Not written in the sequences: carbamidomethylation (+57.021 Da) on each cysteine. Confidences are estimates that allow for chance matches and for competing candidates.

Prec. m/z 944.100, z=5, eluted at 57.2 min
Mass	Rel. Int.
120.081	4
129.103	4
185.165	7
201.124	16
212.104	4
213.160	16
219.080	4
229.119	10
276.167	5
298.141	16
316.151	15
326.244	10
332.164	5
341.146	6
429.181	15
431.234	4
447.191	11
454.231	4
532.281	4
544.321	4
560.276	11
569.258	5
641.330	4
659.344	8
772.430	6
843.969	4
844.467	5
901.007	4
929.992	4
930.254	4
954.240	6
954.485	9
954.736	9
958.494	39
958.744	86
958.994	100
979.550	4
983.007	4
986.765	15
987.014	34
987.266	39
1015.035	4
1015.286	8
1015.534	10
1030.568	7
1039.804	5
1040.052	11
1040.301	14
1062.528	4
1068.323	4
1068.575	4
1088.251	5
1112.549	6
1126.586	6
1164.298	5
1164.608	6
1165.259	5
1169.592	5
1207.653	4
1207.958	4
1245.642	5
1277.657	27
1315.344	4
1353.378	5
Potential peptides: {"DLSMIVLLPNEIDGLQKLEEKLTAEKLMEWTSLQNMRETR with an M+1 precursor": 0.85, "none of these": 0.15}
Mods: none
Elemental formula: C205H344N54O66S3
Theoretical neutral mass: 4714.4384 Da
Bond coverage: 10 of 39
Source protein: Serpin B3 (SERPINB3, P29508)
Residues: 240-279
Precursor neutral mass: 4715.464 Da (M+1 peak)
Order not shown by the fragments: D1-L2, P9-I12, D13-L22, T23-E38, T39-R40
Peak identities: 201.12 a2, 229.12 b2, 276.17 y2, 298.14 b3-H2O, 316.15 b3, 326.24 int IVL, 332.16 int LSM, 341.15 int PNE, 429.18 b4-H2O, 431.23 int SMIV, 447.19 b4, 454.23 int LPNE, 532.28 a5, 560.28 b5, 569.26 int PNEID, 641.33 b6-H2O, 659.34 b6, 772.43 b7, 1112.55 y18 2+, 1126.59 y28 3+, 1207.65 b11-H2O, 1277.66 y32 3+, 1315.34 y33 3+

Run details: The sample originates from Homo sapiens. The digestion used trypsin. Which fragmentation method? HCD.